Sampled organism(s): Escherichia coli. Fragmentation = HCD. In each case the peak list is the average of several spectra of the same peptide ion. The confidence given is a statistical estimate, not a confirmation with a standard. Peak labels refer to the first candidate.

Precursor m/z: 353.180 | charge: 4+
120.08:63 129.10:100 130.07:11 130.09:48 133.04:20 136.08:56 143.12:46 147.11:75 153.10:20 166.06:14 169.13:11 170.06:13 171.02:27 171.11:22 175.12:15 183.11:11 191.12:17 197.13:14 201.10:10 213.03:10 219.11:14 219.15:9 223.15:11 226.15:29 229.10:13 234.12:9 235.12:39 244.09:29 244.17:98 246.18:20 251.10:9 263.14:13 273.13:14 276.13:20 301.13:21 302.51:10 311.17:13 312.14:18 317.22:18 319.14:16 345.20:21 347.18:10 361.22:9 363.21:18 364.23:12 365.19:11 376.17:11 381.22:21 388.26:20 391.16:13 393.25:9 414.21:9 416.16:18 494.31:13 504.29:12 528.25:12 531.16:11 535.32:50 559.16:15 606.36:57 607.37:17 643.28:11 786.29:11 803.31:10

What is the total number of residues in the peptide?
Number of residues: 11.

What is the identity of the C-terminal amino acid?
Lysine, K.

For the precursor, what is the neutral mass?
The neutral mass is 1408.691 Da, from (m/z − 1.00728) × 4.

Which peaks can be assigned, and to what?
- 147.11: y1 +K
- 244.17: y2 +P
- 381.22: y3 +H
- 191.12: y3++
- 494.31: y4 +I
- 361.22: y6++ +NL
- 803.31: b6
- 129.10: y1-H2O
- 130.09: y1-NH3
- 226.15: y2-H2O
- 363.21: y3-H2O
- 786.29: b6-NH3
- 133.04: a1
- 364.23: int. LIH
- 365.19: int. HLN
- 414.21: int. YHL
- 416.16: int. DYH
- 528.25: int. YHLN
- 136.08: immonium Y

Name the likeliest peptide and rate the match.
1) C(cam)DYHLNLIHPK, 99%

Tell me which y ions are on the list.
y1, y2, y3, y4 and y6.

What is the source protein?
NAD kinase (nadK, P0A7B3), residues 263 to 273.